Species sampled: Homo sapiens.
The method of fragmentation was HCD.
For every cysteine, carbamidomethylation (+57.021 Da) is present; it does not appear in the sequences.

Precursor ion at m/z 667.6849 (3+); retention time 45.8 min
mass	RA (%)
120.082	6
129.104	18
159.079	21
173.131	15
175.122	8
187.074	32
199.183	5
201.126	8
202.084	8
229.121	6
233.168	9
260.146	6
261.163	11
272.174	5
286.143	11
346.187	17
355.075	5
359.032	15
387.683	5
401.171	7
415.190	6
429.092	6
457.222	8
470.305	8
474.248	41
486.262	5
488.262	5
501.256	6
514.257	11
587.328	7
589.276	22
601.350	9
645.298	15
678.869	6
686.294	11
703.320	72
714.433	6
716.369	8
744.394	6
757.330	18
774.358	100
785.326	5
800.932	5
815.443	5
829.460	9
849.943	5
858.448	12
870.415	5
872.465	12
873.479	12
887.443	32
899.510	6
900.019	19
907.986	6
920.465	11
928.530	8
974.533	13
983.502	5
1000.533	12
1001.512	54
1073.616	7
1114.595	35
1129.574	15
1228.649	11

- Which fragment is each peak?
  120.082: imm. F; 129.104: a2; 175.122: y1; 201.126: internal-VE-CO; 229.121: internal-VE; 346.187: y3; 387.683: y7++; 457.222: y4-NH3; 474.248: y4; 589.276: y5; 686.294: y6-NH3; 703.320: y6; 757.330: y7-NH3; 774.358: y7; 870.415: y8-NH3; 887.443: y8; 1000.533: y9; 1129.574: y10; 1228.649: y11

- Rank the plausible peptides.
  #1 GVFQQGRVEILANDQGNR | 0.99